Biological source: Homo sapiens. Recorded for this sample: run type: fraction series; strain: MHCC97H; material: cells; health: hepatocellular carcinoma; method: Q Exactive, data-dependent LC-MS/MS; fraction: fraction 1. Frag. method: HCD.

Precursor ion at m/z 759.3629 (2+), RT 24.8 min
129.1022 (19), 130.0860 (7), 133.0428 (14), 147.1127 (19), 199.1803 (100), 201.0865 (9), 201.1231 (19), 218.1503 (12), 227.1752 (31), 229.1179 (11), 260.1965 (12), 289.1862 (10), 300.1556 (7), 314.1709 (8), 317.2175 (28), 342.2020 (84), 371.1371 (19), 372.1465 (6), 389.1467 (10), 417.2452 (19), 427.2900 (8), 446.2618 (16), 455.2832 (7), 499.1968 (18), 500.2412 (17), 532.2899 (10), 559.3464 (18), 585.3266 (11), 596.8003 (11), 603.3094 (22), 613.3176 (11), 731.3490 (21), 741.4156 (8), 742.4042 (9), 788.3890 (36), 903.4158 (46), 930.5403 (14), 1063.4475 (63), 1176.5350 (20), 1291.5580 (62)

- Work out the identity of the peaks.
  147.1127 (y1) | 218.1503 (y2) | 289.1862 (y3) | 417.2452 (y4) | 603.3094 (y6) | 788.3890 (y8) | 903.4158 (y9) | 1063.4475 (y10) | 1176.5350 (y11) | 1291.5580 (y12) | 227.1752 (b2) | 342.2020 (b3) | 455.2832 (b4) | 129.1022 (y1-H2O) | 130.0860 (y1-NH3) | 201.1231 (y2-NH3) | 199.1803 (a2) | 427.2900 (a4) | 229.1179 (internal ID) | 389.1467 (internal DLC[+57.0215]) | 133.0428 (immonium C(cam))

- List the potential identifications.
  {"LIDLC[+57.0215]DGQADQAAK": 0.90}